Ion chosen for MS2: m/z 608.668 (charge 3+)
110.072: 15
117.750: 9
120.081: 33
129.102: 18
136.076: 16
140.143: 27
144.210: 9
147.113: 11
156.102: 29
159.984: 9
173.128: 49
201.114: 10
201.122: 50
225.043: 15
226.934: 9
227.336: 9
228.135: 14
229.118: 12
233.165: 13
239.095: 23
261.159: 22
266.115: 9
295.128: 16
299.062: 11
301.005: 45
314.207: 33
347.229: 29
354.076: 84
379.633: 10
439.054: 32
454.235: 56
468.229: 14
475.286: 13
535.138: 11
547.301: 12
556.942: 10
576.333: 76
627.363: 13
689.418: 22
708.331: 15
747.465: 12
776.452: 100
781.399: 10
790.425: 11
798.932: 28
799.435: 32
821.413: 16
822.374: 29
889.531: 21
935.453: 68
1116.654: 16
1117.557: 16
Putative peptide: GGLDEVHNILSITQK[Lactyl]K [probable]
Monoisotopic mass: 1822.9789 Da
Intensity explained: 55%
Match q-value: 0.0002
Neutral mass: 1822.982 Da
Order not shown by the fragments: G1-L3, D4-V6
Matched peaks: 147.113 y1; 347.229 y2; 475.286 y3; 576.333 y4; 689.418 y5; 776.452 y6; 889.531 y7; 1116.654 y9; 627.363 y10 2+; 798.932 y13 2+; 228.135 b3; 708.331 b7; 822.374 b8; 935.453 b9; 468.229 b9 2+; 129.102 y1-H2O; 790.425 y13-NH3 2+; 1117.557 b11-H2O; 173.128 int LS-CO; 201.122 int LS; 229.118 int LD; 314.207 int ILS; 110.072 imm. H; 799.435 y13 2+ M+1

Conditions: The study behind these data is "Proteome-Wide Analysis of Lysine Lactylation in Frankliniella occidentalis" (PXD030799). The sample was sourced from Frankliniella sp. BIOUG14947-G11. Recorded for this sample: material: whole insect; extract: anti-lactyllysine immunoaffinity enrichment. The enzyme used for digestion was trypsin. Instrument used: Q Exactive HF. Fragmentation used: HCD.